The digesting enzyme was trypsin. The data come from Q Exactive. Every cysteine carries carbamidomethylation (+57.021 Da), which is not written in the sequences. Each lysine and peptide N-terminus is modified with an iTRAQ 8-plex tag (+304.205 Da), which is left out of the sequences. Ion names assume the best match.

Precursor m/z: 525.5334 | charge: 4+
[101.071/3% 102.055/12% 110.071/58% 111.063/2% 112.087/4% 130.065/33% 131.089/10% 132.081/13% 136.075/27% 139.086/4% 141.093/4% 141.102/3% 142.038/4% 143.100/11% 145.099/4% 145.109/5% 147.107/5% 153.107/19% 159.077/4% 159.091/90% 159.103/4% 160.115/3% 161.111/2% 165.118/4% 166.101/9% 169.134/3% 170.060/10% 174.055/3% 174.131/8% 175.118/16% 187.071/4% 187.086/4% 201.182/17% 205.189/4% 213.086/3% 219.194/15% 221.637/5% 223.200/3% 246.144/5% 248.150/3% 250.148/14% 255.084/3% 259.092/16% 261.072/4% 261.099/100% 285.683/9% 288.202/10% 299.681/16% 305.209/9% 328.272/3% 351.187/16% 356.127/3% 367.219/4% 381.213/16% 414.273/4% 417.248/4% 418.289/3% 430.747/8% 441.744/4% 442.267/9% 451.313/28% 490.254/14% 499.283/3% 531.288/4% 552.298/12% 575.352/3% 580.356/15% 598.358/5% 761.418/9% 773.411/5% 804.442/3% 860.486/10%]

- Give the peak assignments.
  102.055 imm E, 110.071 imm H, 136.075 imm Y, 159.091 imm W, 187.071 int GE, 221.637 b1^2, 250.148 b2^2, 299.681 b3^2, 305.209 cleaved tag, 381.213 b4^2, 414.273 a1, 430.747 b5^2, 442.267 b1, 451.313 y1, 490.254 y5-NH3^2, 499.283 b2, 552.298 b7^2, 580.356 y2, 598.358 b3, 761.418 b4, 860.486 b5

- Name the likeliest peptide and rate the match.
  HGVYVWGETWEK (firm)

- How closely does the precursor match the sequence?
  The error is -2.5 ppm, given a calculated m/z of 525.5347.

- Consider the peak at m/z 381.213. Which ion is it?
  The ion at m/z 381.213 is b4^2, corresponding to the first 4 residues (HGVY), charge 2+.

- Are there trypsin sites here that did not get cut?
  No, none.